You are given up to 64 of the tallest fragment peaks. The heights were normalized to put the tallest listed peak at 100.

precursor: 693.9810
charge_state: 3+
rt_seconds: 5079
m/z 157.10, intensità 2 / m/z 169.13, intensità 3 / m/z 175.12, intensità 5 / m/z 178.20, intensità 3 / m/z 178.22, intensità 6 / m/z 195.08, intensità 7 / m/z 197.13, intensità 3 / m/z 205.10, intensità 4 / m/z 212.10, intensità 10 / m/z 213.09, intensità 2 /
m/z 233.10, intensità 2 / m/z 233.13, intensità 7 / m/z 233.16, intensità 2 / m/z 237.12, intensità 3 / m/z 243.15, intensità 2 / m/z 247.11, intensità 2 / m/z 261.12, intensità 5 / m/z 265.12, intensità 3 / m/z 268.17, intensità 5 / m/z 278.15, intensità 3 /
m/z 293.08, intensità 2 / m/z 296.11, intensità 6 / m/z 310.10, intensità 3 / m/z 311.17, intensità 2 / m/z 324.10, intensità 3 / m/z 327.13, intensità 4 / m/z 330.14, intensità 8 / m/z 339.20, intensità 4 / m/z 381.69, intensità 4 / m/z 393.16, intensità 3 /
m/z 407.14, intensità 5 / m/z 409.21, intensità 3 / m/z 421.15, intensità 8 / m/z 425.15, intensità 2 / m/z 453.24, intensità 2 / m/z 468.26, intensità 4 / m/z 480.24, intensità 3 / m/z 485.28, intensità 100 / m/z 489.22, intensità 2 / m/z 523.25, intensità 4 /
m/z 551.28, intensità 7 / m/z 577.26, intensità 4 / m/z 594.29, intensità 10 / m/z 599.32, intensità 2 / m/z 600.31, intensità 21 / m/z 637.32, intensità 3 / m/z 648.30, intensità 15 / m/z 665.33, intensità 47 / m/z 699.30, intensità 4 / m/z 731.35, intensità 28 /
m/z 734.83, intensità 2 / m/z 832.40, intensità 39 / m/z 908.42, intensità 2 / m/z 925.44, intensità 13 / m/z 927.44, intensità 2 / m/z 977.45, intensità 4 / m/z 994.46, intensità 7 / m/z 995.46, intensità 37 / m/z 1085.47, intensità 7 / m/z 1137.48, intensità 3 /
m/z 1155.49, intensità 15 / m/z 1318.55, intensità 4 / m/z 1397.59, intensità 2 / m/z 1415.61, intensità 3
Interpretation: NPDPVAAPYC[Carbamidomethyl]YTMDPNVR [very strong, 99%]
Mass error: +1.0 ppm | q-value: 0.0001 | Stretches of unproven order: N1-P2, P4-V5, P15-V17
Peaks accounted for: 485.28 is y4 | 665.33 is b7 | 832.40 is y7 | 995.46 is y8 | 731.35 is y6 | 600.31 is y5 | 1155.49 is y9 | 648.30 is b7-17 | 925.44 is b9 | 212.10 is b2 | 594.29 is b6 | 421.15 is internal-PYC[Carbamidomethyl] | 233.13 is internal-PY-28 | 1085.47 is b10 | 195.08 is b2-17 | 551.28 is internal-PDPVAA | 296.11 is internal-YC[Carbamidomethyl]-28 | 268.17 is internal-PVA | 175.12 is y1 | 407.14 is internal-C[Carbamidomethyl]YT-18 | 261.12 is internal-PY | 1318.55 is y10 | 523.25 is b5 | 339.20 is internal-PVAA | 468.26 is y4-17 | 327.13 is b3 | 977.45 is y8-18 | 577.26 is b6-17 | 699.30 is y11-18^2 | 205.10 is internal-TM-28 | 265.12 is internal-YT | 324.10 is internal-YC[Carbamidomethyl] | 169.13 is internal-PV-28 | 310.10 is b3-17 | 480.24 is internal-PDPVA | 1415.61 is y11 | 237.12 is internal-YT-28 | 409.21 is internal-PDPV | 197.13 is internal-PV | 1137.48 is y9-18 | 908.42 is b9-17 | 1397.59 is y11-18 | 734.83 is y12-18^2 | 213.09 is internal-PD | 599.32 is internal-PVAAPY | 489.22 is y8-18^2 | 311.17 is internal-PNV | 425.15 is internal-C[Carbamidomethyl]YT | 247.11 is internal-YT-18 | 233.10 is internal-TM | 243.15 is y4^2

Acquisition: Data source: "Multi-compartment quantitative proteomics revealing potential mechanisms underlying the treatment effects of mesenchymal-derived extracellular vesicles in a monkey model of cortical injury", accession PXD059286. The biological material was derived from Macaca mulatta. High Select depletion of abundant plasma proteins, detergent-cocktail extraction, precipitation and on-pellet trypsin digestion (SEPOD); nano-LC on 65 cm CSH C18 column, 180 min gradient, Orbitrap Fusion Lumos DDA, 240k MS1, HCD MS2 in Orbitrap. The proteins were cleaved with trypsin. Mass spectrometer: Orbitrap Fusion Lumos. Fragmentation method: HCD.